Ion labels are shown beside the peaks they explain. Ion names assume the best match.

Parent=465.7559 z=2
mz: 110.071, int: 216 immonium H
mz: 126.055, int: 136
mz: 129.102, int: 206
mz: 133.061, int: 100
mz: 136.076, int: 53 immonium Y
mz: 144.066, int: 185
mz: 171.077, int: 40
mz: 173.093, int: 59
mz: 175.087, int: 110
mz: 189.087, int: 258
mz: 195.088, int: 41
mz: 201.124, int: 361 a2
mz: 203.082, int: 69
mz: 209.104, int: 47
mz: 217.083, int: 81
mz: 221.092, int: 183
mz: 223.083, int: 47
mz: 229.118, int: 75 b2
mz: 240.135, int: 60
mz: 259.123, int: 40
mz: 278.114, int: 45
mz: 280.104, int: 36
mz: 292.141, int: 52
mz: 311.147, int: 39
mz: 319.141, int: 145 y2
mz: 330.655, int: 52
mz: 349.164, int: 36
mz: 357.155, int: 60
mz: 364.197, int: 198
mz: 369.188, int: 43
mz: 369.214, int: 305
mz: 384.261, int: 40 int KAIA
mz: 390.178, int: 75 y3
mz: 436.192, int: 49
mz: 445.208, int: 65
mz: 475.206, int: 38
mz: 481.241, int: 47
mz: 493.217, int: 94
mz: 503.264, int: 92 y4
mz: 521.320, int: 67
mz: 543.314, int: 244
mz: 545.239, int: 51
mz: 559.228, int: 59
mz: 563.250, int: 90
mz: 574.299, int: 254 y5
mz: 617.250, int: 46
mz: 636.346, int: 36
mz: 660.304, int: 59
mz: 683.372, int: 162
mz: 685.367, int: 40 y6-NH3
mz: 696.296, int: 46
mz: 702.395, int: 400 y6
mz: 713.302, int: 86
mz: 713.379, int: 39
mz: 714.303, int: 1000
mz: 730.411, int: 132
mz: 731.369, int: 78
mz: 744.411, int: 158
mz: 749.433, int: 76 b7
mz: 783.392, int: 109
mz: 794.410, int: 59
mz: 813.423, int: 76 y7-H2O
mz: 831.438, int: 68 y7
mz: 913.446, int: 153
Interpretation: VEKAIAHY
Reliability: 0.99
Could also be: n/a
Modifications: none | Molecular formula: C43H67N11O12 | Bond coverage: 7 of 7 | Source protein: Guanylate-binding protein 2 (GBP2, P32456) | Residues: 326-333
Probable second peptide in the scan: M[+15.9949]TDKAPPGV, 2+, precursor 466.23. Ions: y4 369.214, b5 563.250, b6 660.304, y7 683.372

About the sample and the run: Sampled organism(s): Homo sapiens. Experimental condition: material: primary tumor tissue (large intestine); clinical group: colorectal adenocarcinoma; extract: HLA class I peptides (W6/32 immunoprecipitation). The analysis was done without digesting the sample with a protease. Note that the instrument was Orbitrap Ascend.